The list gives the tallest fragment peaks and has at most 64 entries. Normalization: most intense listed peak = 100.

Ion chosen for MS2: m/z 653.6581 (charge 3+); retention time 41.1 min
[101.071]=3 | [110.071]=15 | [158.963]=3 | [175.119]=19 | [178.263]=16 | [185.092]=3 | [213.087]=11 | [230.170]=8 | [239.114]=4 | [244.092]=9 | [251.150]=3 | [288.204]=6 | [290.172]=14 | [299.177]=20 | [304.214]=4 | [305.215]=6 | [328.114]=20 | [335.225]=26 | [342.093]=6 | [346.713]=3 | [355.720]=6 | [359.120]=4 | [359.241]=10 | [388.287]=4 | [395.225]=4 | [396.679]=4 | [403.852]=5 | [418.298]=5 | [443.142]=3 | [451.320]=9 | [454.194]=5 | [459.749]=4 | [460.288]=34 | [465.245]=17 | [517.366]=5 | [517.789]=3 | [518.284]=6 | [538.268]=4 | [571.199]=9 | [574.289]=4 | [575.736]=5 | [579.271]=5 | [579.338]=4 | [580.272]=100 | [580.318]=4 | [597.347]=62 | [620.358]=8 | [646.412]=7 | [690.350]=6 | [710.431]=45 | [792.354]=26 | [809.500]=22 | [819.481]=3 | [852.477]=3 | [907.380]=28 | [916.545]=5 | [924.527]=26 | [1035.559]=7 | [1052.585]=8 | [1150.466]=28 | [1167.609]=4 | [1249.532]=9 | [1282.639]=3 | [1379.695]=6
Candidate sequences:
1) (+304.21)-C(+57.02)DPDDQDVIHTALR (99%)
Mods: a TMTpro tag on the N-terminus and carbamidomethylation on C1
Chemical formula: C75[13C]7H132N22[15N]2O29S
Calculated mass: 1957.9488 Da
Error: +1.9 ppm
From protein: Mitochondrial coenzyme A diphosphatase NUDT8 (Nudt8, Q9CR24)
Protein positions: 71-84
Fragment matches: 580.272 -> b2, 597.347 -> y5, 710.431 -> y6, 460.288 -> y4, 907.380 -> b5, 1150.466 -> b7, 924.527 -> y8, 792.354 -> b4, 809.500 -> y7, 328.114 -> int. DPD, 299.177 -> y5++, 175.119 -> y1, 465.245 -> b1, 110.071 -> immonium H, 290.172 -> y5-H2O++, 213.087 -> int. DP, 359.241 -> y3, 571.199 -> int. PDDQD, 1249.532 -> b8, 244.092 -> int. DQ, 1052.585 -> y9, 1035.559 -> y9-NH3, 518.284 -> y9-NH3++, 288.204 -> y2, 1379.695 -> y12, 690.350 -> y12++, 305.215 -> intact tag, 355.720 -> y6++, 1167.609 -> y10, 359.120 -> int. DDQ, 239.114 -> int. HT, 580.318 -> y5-NH3, 579.338 -> y5-H2O, 251.150 -> int. IH, 443.142 -> int. DPDD, 517.789 -> y9-H2O++, 346.713 -> y6-H2O++, 1282.639 -> y11, 101.071 -> immonium Q, 185.092 -> int. DP-CO

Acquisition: The biological source of the sample is Mus musculus. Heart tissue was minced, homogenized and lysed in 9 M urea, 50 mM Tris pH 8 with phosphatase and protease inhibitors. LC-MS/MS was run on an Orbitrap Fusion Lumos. Cleaved with trypsin. MS instrument: Orbitrap Fusion Lumos | fragmentation: HCD.